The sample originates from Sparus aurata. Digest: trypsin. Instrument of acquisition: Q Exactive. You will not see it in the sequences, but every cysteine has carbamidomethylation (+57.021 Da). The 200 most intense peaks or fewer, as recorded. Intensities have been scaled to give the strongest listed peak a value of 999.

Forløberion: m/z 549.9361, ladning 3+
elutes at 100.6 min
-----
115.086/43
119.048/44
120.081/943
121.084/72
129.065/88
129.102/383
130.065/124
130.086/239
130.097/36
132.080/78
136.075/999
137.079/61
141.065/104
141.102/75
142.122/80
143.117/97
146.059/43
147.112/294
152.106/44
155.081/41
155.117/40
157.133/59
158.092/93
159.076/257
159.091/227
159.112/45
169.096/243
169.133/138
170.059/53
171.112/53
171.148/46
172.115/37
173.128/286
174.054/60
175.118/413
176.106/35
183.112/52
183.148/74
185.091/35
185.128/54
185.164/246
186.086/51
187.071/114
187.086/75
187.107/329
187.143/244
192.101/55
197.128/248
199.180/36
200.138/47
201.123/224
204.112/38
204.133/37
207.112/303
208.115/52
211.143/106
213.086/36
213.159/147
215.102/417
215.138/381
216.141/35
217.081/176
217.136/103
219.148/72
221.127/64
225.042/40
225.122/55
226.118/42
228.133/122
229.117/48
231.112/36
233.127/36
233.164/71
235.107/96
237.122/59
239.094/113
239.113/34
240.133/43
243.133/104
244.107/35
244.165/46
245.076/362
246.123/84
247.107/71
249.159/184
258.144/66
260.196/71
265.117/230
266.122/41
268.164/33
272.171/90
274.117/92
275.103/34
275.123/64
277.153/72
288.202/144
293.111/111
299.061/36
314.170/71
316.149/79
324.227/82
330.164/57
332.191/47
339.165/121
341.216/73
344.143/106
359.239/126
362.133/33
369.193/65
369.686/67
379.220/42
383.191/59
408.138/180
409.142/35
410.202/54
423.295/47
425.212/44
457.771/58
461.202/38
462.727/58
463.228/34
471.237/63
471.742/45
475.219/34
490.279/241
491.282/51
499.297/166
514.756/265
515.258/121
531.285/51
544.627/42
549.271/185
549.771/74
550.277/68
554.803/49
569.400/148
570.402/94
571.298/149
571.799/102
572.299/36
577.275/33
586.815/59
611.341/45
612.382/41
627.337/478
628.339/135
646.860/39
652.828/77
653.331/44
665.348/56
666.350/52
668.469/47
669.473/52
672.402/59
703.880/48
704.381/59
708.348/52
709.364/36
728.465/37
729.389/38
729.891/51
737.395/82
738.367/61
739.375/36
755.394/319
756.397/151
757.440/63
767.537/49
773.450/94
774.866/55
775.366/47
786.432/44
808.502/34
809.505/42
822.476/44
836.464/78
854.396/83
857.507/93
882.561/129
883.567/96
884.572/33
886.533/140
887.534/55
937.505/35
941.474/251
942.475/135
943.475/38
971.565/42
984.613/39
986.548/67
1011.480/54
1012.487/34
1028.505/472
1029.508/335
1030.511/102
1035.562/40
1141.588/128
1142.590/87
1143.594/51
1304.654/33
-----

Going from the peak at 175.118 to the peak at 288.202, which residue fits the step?
Gap of 113.084 observed, consistent with residue mass 113.084 for leucine or isoleucine (L/I).

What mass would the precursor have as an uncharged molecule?
Neutral mass: 1646.786 Da; formula: (m/z − 1.00728) × 3.

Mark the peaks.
{"175.12": "y1 +R", "288.20": "y2 +I", "359.24": "y3 +A", "490.28": "y4 +M", "627.34": "y5 +H", "314.17": "y5 2+", "755.39": "y6 +Q", "941.47": "y7 +W", "471.24": "y7 2+", "1028.51": "y8 +S", "514.76": "y8 2+", "1141.59": "y9 +L", "571.30": "y9 2+", "1304.65": "y10 +Y", "652.83": "y10 2+", "774.87": "y12 2+ +DE", "215.10": "b2 +VD", "344.14": "b3 +E", "158.09": "y1-NH3", "738.37": "y6-NH3", "369.69": "y6-NH3 2+", "462.73": "y7-NH3 2+", "1011.48": "y8-NH3", "708.35": "y11-H2O 2+", "187.11": "a2", "316.15": "a3", "408.14": "internal DEY", "515.26": "internal LSWQ", "136.08": "Imm-Y", "159.09": "Imm-W", "137.08": "Imm-Y isotope", "409.14": "internal DEY isotope", "463.23": "y7-NH3 2+ isotope", "471.74": "y7 2+ isotope", "491.28": "y4 isotope", "571.80": "y9 2+ isotope", "572.30": "y9 2+ 2nd isotope", "628.34": "y5 isotope", "653.33": "y10 2+ isotope", "739.38": "y6-NH3 isotope", "756.40": "y6 isotope", "775.37": "y12 2+ isotope", "942.48": "y7 isotope", "943.48": "y7 2nd isotope", "1012.49": "y8-NH3 isotope", "1029.51": "y8 isotope", "1030.51": "y8 2nd isotope", "1142.59": "y9 isotope", "1143.59": "y9 2nd isotope"}

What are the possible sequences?
  VDEYLSWQHMAIR, 0.99

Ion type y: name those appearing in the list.
y1, y2, y3, y4, y5, y6, y7, y8, y9, y10 and y12.